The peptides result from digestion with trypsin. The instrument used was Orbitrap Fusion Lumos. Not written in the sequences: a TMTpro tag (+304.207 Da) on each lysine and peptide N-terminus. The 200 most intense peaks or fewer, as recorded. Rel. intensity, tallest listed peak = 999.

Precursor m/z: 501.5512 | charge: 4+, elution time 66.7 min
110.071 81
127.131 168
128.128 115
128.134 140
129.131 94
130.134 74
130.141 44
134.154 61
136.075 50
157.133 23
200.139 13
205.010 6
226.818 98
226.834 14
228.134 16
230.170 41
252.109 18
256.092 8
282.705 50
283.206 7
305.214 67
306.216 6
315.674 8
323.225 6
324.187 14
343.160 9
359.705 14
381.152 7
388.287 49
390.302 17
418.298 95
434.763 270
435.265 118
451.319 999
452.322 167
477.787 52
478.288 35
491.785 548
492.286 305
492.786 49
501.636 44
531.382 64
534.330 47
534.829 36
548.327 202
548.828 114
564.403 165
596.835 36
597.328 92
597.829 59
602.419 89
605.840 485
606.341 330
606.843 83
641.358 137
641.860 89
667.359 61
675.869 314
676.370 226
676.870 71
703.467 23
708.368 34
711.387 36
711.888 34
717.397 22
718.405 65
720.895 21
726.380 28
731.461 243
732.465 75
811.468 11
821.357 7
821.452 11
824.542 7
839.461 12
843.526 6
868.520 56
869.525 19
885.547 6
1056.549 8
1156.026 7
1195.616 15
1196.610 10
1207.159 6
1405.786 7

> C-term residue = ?
That is lysine (K).

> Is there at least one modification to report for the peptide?
None.

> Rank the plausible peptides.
{"LLAEHNLDASAIK": "secure"}

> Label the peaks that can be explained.
110.071: Imm-H
127.131: reporter ion
128.128: reporter ion
128.134: reporter ion
129.131: reporter ion
130.134: reporter ion
130.141: reporter ion
134.154: reporter ion
200.139: internal NL-CO
228.134: internal NL
252.109: internal HN
282.705: y2 2+
283.206: y2 2+ 13C
305.214: tag ion
306.216: tag ion 13C
343.160: internal NLD
381.152: internal EHN
390.302: a1
418.298: b1
434.763: b5 2+
435.265: b5 2+ 13C
451.319: y1
452.322: y1 13C
491.785: b6 2+
492.286: b6 2+ 13C
492.786: b6 2+ 13C2
531.382: b2
548.327: b7 2+
548.828: b7 2+ 13C
564.403: y2
596.835: b8-H2O 2+
597.328: b8-NH3 2+
597.829: b8-NH3 2+ 13C
602.419: b3
605.840: b8 2+
606.341: b8 2+ 13C
606.843: b8 2+ 13C2
641.358: b9 2+
641.860: b9 2+ 13C
675.869: b10-H2O 2+
676.370: b10-H2O 2+ 13C
676.870: b10-H2O 2+ 13C2
703.467: a4
711.387: b11-H2O 2+
711.888: b11-H2O 2+ 13C
731.461: b4
732.465: b4 13C
868.520: b5
869.525: b5 13C

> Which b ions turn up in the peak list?
b1, b2, b3, b4, b5, b6, b7, b8 and b9.

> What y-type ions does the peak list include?
y1 and y2.